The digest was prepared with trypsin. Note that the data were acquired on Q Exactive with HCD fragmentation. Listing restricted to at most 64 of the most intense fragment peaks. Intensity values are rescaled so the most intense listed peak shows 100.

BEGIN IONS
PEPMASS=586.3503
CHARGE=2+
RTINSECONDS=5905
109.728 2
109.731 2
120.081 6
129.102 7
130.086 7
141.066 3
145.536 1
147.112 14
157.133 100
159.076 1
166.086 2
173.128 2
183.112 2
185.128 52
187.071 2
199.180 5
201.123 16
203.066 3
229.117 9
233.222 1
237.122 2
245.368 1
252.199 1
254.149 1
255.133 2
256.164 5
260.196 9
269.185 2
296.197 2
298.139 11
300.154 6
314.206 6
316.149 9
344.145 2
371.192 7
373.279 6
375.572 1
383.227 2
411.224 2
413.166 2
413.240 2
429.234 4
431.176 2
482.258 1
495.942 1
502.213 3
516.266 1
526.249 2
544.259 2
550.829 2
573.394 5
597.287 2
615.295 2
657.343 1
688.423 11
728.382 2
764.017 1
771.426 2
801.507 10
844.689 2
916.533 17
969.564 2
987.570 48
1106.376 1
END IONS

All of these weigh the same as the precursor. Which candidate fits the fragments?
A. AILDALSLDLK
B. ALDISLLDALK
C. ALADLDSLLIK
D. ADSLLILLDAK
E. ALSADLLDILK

The answer is ALADLDSLLIK, option C.

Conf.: confident
Fragment annotation:
157.133  a(2)
185.128  b(2)
987.570  y(9)
916.533  y(8)
201.123  SL internal
147.112  y(1)
688.423  y(6)
298.139  LDS-H2O internal
801.507  y(7)
260.196  y(2)
316.149  LDS internal
229.117  DL internal
129.102  y(1)-H2O
371.192  b(4)
130.086  y(1)-NH3
373.279  y(3)
314.206  SLL internal
300.154  LAD internal
256.164  b(3)
573.394  y(5)
429.234  LDSL internal
203.066  DS internal
550.829  y(10)²⁺
187.071  AD internal
344.145  DLD internal
183.112  SL-H2O internal
969.564  y(9)-H2O
173.128  SL-CO internal
431.176  DLDS internal
296.197  SLL-H2O internal
413.240  LADL internal
159.076  AD-CO internal